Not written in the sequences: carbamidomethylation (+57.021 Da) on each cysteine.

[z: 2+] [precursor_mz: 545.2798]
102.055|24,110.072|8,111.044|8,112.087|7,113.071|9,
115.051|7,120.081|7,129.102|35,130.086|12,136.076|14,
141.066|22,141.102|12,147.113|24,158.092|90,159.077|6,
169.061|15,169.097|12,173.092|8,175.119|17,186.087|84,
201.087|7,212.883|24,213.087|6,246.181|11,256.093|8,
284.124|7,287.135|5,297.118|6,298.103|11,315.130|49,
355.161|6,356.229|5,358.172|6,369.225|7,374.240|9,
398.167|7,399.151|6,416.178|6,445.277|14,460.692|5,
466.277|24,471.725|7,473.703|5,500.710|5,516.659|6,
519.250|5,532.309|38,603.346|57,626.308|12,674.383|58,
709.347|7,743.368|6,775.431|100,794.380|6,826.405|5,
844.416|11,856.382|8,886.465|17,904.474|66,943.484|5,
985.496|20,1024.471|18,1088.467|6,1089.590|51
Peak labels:
m/z 775.43: y8
m/z 158.09: a2
m/z 186.09: b2
m/z 904.47: y9
m/z 674.38: y7
m/z 603.35: y6
m/z 315.13: b3
m/z 532.31: y5
m/z 129.10: y1-18
m/z 102.06: E immonium
m/z 147.11: y1
m/z 141.07: AS-18 internal
m/z 886.47: y9-18
m/z 169.06: b2-17
m/z 445.28: y4
m/z 130.09: y1-17
m/z 246.18: y2
m/z 298.10: b3-17
m/z 374.24: y3
m/z 173.09: TA internal
m/z 201.09: AE internal
m/z 398.17: b4-18
m/z 159.08: AS internal
m/z 416.18: b4
m/z 297.12: b3-18
m/z 399.15: b4-17
m/z 358.17: ASAQ internal
m/z 287.14: a3
m/z 356.23: y3-18
Proposed sequence: NAETAASAQVK [very strong, 99%]
Theoretical neutral mass: 1088.5462 Da | Precursor error: -1.1 ppm | Order not fixed by the main ion series: N1-A2

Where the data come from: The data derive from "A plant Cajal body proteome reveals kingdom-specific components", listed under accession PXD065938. organism=Nicotiana benthamiana. Sample details: material: leaf; extract: streptavidin-enriched biotinylated proteins; treatment: biotin labelling; method: Q Exactive HF, top7; pooled peak list. Protease used: trypsin. Note that fragments of known charge are reported as if singly charged.